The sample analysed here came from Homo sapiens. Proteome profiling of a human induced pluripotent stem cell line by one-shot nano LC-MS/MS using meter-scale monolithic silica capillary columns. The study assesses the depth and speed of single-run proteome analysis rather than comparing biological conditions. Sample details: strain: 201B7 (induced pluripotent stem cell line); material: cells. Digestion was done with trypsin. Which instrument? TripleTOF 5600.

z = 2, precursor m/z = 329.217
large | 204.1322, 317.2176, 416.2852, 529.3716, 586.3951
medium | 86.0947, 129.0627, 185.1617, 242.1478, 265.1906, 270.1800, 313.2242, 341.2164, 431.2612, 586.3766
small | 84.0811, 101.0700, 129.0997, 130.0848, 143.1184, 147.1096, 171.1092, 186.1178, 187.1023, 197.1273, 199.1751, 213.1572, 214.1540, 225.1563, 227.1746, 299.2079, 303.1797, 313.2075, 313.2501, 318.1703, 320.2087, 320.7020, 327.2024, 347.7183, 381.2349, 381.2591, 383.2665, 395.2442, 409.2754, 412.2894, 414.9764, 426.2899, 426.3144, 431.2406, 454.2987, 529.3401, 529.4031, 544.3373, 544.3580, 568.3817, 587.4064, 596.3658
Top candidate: AGLVIGK
Confidence: 99%
Mods: none; Elemental formula: C30H56N8O8; Matched intensity: 79%; Bond coverage: 5 of 6
Peak identities: 204.13 = y2, 317.22 = y3, 416.29 = y4, 529.37 = y5, 265.19 = y5++, 586.40 = y6, 242.15 = b3, 341.22 = b4, 454.30 = b5, 130.08 = y1-NH3, 299.21 = y3-H2O, 101.07 = a2, 214.15 = a3, 313.22 = a4, 320.21 = parent-H2O++, 320.70 = parent-NH3++, 213.16 = int LV, 270.18 = int GLV, 383.27 = int GLVI, 84.08 = imm K-NH3, 86.09 = imm L/I